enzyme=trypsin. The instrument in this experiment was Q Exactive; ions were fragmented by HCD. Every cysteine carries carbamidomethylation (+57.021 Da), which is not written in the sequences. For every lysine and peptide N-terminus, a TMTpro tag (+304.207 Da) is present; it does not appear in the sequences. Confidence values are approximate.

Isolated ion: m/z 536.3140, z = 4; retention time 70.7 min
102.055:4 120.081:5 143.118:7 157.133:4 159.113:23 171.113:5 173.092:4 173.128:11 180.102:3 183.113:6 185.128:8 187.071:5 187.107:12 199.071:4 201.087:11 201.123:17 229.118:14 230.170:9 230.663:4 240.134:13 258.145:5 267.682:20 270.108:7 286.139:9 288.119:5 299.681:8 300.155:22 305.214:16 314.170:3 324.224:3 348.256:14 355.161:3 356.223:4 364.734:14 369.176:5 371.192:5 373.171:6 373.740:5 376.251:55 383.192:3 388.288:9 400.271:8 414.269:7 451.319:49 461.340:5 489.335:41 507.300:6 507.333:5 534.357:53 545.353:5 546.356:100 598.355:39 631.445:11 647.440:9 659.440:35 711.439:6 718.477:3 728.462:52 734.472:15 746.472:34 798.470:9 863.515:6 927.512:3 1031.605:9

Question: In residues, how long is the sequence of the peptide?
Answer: The peptide is 15 residues long.

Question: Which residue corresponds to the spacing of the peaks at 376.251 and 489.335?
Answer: A gap of 113.084 fits leucine or isoleucine (L/I), residue mass 113.084.

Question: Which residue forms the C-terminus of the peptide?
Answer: K = lysine.

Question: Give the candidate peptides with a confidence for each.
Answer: {"AIGLSVADLAESIM(+15.99)K": "almost certain"}

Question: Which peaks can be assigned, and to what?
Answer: {"102.055": "imm. E", "143.118": "internal IG-CO", "157.133": "internal LA-CO", "159.113": "internal SV-CO", "171.113": "internal IG", "173.092": "internal AE-CO", "173.128": "internal LS-CO", "183.113": "internal LS-H2O", "185.128": "internal LA", "187.071": "internal AD", "187.107": "internal SV", "201.087": "internal AE", "201.123": "internal LS", "229.118": "internal DL", "240.134": "internal GLS-H2O", "258.145": "internal GLS", "267.682": "y2-CH4SO++", "270.108": "internal AES-H2O", "286.139": "internal VAD", "288.119": "internal AES", "299.681": "y2++", "300.155": "internal ADL", "305.214": "cleaved tag", "314.170": "internal LAE", "324.224": "y3-CH4SO++", "348.256": "a1", "356.223": "y3++", "371.192": "internal ADLA", "373.171": "internal SVAD", "376.251": "b1", "451.319": "y1", "461.340": "a2", "489.335": "b2", "534.357": "y2-CH4SO", "546.356": "b3", "598.355": "y2", "631.445": "a4", "647.440": "y3-CH4SO", "659.440": "b4", "711.439": "y3", "718.477": "a5", "728.462": "b5-H2O", "734.472": "y4-CH4SO", "746.472": "b5", "798.470": "y4", "863.515": "y5-CH4SO", "927.512": "y5", "1031.605": "b8"}

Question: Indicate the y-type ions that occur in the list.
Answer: y1, y2, y3, y4 and y5.

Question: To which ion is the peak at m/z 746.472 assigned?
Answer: The identity of the m/z 746.472 peak is b5: the first 5 residues (AIGLS), charge 1+.

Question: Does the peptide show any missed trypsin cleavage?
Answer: No site was missed.

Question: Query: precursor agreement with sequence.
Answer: +0.3 ppm, based on a calculated m/z of 536.3138.